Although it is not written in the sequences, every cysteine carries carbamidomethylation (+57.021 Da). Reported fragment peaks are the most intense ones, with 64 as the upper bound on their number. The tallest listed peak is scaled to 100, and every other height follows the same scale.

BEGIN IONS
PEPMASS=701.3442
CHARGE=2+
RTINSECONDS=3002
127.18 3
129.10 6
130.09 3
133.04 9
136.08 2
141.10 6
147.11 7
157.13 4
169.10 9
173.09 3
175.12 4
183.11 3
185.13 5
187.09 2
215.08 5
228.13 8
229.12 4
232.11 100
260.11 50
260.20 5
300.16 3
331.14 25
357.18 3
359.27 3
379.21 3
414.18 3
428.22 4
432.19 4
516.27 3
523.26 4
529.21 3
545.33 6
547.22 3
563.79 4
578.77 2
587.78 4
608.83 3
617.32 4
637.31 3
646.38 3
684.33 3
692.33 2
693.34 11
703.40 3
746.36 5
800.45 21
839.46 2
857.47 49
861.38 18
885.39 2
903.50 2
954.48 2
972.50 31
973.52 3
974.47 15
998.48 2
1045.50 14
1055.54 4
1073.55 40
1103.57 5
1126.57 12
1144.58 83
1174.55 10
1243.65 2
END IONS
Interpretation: GAVEAIDETHGFR - high, 99%
Mods: none; Molecular formula: C60H92N18O21; Monoisotopic mass: 1400.6684 Da; Error: +3.9 ppm; Share of listed intensity explained: 16%
Fragment ions:
- y1, 175.12
- b3, 228.13
- b4, 357.18
- y3, 379.21
- b5, 428.22
- y4, 516.27
- y9 2+, 523.26
- y10-H2O 2+, 578.77
- y10 2+, 587.78
- y5, 617.32
- y11 2+, 637.31
- precursor-H2O 2+, 692.33
- y6, 746.36
- y7, 861.38
- y8, 974.47
- y9, 1045.50
- y10, 1174.55

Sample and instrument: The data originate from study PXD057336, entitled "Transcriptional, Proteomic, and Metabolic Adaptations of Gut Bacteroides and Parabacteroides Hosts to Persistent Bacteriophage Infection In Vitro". The digest was prepared with trypsin. MS/MS on Orbitrap Exploris 480, fragmentation by HCD.